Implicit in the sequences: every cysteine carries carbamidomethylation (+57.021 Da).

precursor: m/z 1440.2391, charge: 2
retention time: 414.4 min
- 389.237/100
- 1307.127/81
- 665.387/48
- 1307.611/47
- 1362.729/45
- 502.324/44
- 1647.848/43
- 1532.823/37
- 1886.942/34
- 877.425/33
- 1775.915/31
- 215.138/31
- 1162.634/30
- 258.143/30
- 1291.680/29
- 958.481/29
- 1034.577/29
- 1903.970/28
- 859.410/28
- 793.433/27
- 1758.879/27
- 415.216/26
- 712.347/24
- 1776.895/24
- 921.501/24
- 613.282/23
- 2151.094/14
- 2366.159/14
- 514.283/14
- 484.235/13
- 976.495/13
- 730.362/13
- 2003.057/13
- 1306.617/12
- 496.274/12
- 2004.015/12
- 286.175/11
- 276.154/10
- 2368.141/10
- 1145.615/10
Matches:
#1 TLAEVSEFVQQDGLAEQIQQYILEK [confident]
Elemental formula: C128H203N31O44; Share of listed intensity explained: 79%; Bond coverage: 20 of 24; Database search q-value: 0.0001; Protein match: Choline/carnitine acyltransferase domain-containing protein (TRIADDRAFT_31807, B3S9R5); Position in protein: 44-68
Peak assignments:
276.154  y2
389.237  y3
502.324  y4
665.387  y5
793.433  y6
921.501  y7
1034.577  y8
1162.634  y9
1291.680  y10
1362.729  y11
1532.823  y13
1647.848  y14
1775.915  y15
1903.970  y16
2003.057  y17
2366.159  y20
215.138  b2
286.175  b3
415.216  b4
514.283  b5
730.362  b7
877.425  b8
976.495  b9
258.143  y2-H2O
1145.615  y9-NH3
1758.879  y15-NH3
1886.942  y16-NH3
496.274  b5-H2O
712.347  b7-H2O
859.410  b8-H2O
958.481  b9-H2O

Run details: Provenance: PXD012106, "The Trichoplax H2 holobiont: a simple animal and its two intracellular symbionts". The sample was prepared from Trichoplax sp. H2. Experimental condition: material: whole animals. Peptides were produced with trypsin as the protease. Precursors were fragmented using HCD; instrument: Q Exactive.